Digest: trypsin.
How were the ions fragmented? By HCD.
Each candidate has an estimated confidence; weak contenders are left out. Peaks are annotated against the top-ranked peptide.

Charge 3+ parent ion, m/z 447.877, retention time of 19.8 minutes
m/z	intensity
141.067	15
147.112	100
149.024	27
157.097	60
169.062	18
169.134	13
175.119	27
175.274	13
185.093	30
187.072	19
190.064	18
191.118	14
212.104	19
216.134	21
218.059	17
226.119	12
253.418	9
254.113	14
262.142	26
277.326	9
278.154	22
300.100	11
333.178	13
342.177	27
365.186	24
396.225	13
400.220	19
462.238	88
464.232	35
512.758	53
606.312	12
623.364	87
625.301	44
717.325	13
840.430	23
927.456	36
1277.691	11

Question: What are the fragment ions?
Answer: 147.112 -> y1; 462.238 -> y4; 157.097 -> int(PS-CO); 512.758 -> y9²⁺; 625.301 -> y5; 927.456 -> y8; 464.232 -> y8²⁺; 185.093 -> int(PS); 342.177 -> y9³⁺; 365.186 -> y3; 840.430 -> y7; 278.154 -> y2; 216.134 -> int(SK); 187.072 -> b2; 400.220 -> int(PSSK); 169.062 -> b2-H2O; 717.325 -> b7; 300.100 -> b3-H2O

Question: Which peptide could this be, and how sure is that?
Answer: EGMPSSKYPSMK
Confidence in the match: 0.99